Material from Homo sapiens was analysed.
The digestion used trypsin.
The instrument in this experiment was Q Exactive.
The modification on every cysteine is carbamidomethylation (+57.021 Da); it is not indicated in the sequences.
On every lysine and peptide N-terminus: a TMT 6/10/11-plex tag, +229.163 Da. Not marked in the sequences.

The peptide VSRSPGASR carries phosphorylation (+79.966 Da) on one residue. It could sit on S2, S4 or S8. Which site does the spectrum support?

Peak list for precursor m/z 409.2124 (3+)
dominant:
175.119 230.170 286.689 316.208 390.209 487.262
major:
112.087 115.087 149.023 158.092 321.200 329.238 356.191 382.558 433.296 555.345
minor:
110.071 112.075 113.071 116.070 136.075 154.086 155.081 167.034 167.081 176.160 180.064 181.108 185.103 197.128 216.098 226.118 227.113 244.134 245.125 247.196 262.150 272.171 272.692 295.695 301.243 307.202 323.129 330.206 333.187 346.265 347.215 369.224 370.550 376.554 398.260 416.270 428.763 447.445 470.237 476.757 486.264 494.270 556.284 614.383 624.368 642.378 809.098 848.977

Supporting ion data: b3++ at 286.689 and b2 at 416.270. Fit: S4, not S2. It is S4, and not S8, that fits y3 at 333.187, y4 at 390.209 and y5 at 487.262. The modification is assigned to S4: VSRS[+79.9663]PGASR.

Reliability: 0.99
Fragment matches: {"112.087": "immonium R-NH3", "155.081": "int. PG", "158.092": "y1-NH3", "175.119": "y1", "216.098": "int. GAS", "226.118": "int. PGA", "230.170": "intact tag", "244.134": "y5++", "245.125": "y2-NH3", "262.150": "y2", "286.689": "b3++", "301.243": "a1", "321.200": "b4-H3PO4++", "329.238": "b1", "333.187": "y3", "376.554": "prec-H3PO4+++", "390.209": "y4", "398.260": "b2-H2O", "416.270": "b2", "470.237": "y5-NH3", "487.262": "y5", "555.345": "b3-NH3", "556.284": "y6-H3PO4"}